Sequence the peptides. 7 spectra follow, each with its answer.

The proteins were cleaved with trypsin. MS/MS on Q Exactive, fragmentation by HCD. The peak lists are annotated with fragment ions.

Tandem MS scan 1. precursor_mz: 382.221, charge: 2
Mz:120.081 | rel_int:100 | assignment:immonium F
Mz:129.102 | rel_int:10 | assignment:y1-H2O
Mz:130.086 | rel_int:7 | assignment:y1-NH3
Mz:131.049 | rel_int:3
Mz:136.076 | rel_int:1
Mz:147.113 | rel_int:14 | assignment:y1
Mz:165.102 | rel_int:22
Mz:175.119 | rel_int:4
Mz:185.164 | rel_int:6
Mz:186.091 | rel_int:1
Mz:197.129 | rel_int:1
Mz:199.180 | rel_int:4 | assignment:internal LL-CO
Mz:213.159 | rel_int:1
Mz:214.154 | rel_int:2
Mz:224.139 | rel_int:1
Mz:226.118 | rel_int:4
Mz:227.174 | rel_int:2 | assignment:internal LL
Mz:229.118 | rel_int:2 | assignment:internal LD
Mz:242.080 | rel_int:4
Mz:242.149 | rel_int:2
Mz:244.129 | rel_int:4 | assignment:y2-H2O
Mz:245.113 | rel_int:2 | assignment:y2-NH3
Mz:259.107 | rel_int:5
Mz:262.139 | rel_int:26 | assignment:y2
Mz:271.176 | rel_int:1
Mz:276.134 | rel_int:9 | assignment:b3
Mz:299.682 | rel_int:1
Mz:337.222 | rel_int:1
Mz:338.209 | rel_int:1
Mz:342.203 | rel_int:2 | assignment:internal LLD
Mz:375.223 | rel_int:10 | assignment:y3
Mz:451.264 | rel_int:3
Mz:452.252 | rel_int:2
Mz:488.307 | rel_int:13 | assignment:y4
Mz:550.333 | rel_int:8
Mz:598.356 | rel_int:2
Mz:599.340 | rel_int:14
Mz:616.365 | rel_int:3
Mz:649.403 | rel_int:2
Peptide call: GAFLLDK, probability 90%
Mods: none | Calculated mass: 762.4276 Da | Bonds covered: 4 of 6 | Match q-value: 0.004 | Neutral mass: 762.427 Da | Order taken from the database: G1-F3

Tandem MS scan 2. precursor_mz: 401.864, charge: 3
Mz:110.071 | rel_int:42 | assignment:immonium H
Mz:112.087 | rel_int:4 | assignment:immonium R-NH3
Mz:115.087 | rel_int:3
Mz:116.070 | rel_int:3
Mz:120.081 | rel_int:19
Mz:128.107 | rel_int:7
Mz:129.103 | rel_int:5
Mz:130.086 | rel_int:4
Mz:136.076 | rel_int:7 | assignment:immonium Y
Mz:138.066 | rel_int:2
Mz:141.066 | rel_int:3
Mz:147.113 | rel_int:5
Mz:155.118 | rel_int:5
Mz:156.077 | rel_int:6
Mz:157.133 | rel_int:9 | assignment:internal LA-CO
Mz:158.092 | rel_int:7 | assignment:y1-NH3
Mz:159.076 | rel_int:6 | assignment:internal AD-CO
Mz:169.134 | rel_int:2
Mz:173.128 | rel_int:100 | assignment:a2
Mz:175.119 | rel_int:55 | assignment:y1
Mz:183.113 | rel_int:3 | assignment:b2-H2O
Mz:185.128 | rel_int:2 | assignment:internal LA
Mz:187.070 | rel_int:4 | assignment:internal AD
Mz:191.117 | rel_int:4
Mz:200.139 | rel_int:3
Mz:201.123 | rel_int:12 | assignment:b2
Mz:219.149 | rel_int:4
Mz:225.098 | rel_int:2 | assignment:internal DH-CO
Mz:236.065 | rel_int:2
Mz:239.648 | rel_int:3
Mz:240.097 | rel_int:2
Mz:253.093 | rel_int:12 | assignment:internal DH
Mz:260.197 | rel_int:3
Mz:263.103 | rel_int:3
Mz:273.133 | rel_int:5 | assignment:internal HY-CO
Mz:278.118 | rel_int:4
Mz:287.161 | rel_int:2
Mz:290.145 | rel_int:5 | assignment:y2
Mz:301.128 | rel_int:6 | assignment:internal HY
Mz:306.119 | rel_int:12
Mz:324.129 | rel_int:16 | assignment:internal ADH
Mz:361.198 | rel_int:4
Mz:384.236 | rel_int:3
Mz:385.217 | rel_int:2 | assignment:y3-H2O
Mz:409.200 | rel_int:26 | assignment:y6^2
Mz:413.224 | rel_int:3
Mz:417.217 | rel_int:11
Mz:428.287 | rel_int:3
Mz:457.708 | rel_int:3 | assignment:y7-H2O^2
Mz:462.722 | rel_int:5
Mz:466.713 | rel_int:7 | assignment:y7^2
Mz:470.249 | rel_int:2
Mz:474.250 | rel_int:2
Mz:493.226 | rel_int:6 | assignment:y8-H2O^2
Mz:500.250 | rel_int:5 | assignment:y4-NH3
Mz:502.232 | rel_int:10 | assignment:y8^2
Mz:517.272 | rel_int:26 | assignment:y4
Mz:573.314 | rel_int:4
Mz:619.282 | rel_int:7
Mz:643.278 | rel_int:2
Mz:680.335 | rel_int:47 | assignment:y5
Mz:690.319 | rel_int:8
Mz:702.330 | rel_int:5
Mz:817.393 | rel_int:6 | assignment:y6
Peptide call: SLADHYNIDR, probability 99%
Mods: none | Calculated mass: 1202.5680 Da | Bonds covered: 7 of 9 | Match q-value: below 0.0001 | Neutral mass: 1202.570 Da | Order taken from the database: S1-L2, N7-I8

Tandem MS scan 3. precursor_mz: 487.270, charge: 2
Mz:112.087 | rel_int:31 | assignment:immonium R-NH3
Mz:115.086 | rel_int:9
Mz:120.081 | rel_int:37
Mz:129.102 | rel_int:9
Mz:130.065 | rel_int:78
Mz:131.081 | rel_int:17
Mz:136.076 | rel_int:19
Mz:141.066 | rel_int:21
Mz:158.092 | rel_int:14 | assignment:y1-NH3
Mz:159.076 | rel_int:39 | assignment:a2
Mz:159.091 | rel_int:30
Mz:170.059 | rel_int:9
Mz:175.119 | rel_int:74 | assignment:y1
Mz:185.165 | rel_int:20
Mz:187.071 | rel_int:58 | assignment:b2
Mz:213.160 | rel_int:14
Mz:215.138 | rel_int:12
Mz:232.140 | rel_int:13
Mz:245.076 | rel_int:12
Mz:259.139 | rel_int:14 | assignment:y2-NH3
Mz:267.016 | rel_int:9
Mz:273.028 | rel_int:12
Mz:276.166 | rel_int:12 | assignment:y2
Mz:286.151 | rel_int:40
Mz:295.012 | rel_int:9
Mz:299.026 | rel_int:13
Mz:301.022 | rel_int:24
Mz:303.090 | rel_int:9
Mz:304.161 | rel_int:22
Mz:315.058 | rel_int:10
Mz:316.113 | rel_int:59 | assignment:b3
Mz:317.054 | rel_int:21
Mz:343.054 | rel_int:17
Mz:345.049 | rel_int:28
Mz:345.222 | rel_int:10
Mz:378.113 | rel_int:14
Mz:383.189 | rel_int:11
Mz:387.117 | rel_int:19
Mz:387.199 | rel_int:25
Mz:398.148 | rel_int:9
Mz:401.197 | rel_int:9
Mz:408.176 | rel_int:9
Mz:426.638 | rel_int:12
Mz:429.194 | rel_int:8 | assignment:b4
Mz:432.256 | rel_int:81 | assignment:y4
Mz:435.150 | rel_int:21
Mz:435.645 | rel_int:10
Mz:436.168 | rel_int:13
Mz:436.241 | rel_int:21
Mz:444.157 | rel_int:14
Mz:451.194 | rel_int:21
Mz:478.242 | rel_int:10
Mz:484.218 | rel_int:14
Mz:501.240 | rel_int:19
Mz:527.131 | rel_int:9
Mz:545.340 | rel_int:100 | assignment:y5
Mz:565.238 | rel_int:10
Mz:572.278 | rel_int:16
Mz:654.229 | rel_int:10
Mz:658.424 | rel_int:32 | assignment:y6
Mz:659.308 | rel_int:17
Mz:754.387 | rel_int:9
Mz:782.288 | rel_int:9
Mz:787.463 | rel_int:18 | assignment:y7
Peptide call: ADEIIGVTR, probability 99%
Mods: none | Calculated mass: 972.5240 Da | Bonds covered: 6 of 8 | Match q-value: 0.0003 | Neutral mass: 972.525 Da | Order taken from the database: A1-D2, G6-V7

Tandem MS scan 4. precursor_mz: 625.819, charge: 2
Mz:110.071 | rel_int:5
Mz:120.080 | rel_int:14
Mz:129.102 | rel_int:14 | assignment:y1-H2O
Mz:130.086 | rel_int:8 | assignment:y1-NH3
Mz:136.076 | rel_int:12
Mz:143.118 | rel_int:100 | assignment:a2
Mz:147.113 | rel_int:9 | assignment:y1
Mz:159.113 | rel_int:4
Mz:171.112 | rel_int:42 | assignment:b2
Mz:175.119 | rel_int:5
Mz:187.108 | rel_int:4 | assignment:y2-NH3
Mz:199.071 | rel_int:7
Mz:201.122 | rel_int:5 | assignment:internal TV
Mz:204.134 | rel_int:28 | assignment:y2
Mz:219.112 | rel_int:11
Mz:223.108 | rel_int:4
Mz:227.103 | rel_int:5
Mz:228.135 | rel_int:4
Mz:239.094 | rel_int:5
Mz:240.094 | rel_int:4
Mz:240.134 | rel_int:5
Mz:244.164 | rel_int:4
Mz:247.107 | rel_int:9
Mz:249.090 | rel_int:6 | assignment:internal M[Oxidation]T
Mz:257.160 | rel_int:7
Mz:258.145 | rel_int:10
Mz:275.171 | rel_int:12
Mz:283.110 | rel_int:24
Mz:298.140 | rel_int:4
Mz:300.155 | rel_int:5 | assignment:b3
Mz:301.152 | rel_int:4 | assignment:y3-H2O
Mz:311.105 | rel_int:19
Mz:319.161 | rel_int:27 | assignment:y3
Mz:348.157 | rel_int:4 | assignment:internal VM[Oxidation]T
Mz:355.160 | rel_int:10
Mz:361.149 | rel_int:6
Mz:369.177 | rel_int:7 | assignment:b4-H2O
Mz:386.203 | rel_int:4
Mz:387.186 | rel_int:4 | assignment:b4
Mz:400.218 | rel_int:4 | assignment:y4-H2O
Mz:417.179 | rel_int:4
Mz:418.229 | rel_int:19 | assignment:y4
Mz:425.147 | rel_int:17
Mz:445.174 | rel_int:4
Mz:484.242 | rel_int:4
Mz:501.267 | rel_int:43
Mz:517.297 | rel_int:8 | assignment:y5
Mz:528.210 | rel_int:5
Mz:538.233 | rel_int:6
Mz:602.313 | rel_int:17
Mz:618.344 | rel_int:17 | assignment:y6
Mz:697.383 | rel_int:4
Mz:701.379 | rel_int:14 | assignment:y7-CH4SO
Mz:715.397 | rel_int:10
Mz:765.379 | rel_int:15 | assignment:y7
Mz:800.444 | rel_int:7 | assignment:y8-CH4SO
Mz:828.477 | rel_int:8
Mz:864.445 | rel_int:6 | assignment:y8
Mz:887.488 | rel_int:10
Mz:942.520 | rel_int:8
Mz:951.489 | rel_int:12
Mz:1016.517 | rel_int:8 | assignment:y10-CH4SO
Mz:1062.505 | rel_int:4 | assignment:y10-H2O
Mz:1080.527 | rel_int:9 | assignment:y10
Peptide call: GIESVM[Oxidation]TVVDGK, probability 99%
Mods: oxidation on M6 | Calculated mass: 1249.6224 Da | Bonds covered: 10 of 11 | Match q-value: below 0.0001 | Neutral mass: 1249.623 Da | Order taken from the database: G1-I2

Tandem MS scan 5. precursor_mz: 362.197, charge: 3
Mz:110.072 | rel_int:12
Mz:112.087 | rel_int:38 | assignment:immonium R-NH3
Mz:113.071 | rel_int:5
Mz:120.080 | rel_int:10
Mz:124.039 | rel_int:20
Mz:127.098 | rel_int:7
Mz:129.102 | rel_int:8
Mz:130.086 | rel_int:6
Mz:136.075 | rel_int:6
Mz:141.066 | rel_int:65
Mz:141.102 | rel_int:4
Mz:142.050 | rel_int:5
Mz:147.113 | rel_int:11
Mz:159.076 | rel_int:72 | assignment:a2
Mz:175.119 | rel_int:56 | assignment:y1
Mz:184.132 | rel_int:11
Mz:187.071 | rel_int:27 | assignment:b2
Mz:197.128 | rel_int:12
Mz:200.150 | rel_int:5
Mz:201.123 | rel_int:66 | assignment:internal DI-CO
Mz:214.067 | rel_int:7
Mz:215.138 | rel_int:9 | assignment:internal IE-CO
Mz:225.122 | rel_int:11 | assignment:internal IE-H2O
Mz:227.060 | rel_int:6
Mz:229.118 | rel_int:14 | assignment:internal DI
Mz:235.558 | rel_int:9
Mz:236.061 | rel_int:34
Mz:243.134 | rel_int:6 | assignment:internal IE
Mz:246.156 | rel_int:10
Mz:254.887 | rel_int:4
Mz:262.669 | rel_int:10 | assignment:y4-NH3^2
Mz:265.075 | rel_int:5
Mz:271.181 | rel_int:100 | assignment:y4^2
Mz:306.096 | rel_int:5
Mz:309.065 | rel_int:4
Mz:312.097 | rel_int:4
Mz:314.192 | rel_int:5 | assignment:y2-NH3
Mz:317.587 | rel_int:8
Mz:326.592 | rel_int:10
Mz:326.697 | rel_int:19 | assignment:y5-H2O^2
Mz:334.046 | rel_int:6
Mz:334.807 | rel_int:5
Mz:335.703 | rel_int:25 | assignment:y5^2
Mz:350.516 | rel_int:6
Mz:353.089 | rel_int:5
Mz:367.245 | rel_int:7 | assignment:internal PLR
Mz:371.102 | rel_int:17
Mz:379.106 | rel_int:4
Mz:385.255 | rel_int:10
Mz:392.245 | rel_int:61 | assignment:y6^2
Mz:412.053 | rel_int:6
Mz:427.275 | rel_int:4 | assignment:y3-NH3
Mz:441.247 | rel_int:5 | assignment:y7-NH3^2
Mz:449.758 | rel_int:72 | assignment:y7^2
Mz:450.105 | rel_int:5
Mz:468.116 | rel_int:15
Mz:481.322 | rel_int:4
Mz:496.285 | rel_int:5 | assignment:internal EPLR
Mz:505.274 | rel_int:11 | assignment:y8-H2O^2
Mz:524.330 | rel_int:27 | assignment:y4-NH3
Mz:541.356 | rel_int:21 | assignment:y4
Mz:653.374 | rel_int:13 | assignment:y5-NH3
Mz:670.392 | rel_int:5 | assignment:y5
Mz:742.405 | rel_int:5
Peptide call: GEDIEPLRR, probability 99%
Mods: none | Calculated mass: 1083.5673 Da | Bonds covered: 5 of 8 | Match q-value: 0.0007 | Neutral mass: 1083.569 Da | Order taken from the database: G1-E2, P6-R8

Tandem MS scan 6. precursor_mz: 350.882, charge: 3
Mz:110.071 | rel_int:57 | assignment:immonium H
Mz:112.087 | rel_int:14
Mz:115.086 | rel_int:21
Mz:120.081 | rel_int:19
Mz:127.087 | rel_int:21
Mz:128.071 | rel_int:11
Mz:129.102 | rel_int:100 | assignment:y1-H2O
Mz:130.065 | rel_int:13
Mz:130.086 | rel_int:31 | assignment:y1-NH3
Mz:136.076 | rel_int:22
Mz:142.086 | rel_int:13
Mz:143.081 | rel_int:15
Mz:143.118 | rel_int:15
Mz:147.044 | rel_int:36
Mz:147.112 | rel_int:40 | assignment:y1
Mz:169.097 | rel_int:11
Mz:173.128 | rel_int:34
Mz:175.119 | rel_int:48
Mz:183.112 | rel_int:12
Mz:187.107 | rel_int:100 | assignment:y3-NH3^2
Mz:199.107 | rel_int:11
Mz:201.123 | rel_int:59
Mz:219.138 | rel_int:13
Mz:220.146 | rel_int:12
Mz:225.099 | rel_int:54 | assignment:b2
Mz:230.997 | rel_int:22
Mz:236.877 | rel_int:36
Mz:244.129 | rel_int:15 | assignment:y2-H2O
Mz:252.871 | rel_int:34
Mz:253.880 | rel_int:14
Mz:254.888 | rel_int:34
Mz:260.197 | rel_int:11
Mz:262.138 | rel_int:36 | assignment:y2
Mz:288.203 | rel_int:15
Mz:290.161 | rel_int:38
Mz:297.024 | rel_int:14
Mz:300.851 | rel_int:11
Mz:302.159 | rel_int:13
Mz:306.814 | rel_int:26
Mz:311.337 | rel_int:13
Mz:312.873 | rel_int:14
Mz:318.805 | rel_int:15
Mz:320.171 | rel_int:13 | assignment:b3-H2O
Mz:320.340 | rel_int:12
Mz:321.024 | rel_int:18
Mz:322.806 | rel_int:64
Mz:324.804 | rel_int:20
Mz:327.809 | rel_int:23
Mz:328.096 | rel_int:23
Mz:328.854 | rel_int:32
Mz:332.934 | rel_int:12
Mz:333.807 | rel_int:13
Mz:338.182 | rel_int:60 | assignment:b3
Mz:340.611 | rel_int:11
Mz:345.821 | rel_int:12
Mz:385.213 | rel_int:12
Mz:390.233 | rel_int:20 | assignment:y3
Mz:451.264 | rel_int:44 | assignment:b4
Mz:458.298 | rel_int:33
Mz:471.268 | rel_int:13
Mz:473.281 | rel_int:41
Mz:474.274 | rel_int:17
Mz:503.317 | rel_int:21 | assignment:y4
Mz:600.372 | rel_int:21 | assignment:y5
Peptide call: HSLLPLKDK, probability 99%
Mods: none | Calculated mass: 1049.6233 Da | Bonds covered: 7 of 8 | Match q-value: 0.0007 | Neutral mass: 1049.624 Da | Order taken from the database: H1-S2

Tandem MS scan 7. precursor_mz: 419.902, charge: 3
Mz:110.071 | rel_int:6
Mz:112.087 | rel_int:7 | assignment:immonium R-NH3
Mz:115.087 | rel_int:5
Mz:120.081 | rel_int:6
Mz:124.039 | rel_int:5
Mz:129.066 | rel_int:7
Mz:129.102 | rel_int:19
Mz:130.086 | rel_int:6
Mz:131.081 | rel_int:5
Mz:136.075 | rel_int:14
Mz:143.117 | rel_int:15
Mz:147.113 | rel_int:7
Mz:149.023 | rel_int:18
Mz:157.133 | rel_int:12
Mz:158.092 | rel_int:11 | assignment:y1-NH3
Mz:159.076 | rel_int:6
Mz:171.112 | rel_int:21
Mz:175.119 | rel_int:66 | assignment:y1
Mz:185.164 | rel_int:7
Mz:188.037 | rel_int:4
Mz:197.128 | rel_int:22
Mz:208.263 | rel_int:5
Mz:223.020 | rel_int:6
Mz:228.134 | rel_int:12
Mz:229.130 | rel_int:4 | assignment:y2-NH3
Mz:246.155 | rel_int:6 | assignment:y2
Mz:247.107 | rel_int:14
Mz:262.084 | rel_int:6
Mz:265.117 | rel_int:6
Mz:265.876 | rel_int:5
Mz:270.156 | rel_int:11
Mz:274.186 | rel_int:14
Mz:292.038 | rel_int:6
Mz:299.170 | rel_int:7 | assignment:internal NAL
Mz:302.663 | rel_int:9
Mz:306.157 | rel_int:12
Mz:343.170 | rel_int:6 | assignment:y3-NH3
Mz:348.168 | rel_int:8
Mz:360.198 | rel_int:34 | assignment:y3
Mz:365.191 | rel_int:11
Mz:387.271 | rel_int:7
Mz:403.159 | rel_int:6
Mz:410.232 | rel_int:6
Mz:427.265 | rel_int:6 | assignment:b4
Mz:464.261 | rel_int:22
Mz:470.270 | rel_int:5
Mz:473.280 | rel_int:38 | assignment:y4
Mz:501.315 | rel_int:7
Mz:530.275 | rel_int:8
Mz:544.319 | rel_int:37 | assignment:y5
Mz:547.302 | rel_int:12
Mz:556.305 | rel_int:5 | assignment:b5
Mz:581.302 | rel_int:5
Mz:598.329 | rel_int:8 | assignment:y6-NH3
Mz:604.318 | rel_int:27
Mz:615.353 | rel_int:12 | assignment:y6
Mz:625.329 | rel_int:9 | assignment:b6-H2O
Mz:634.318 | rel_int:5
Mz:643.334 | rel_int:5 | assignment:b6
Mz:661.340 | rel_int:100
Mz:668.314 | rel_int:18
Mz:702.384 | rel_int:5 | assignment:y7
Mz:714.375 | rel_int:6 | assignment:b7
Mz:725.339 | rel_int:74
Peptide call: KNALESAALNAR, probability 99%
Mods: none | Calculated mass: 1256.6837 Da | Bonds covered: 8 of 11 | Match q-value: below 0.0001 | Neutral mass: 1256.684 Da | Order taken from the database: K1-L4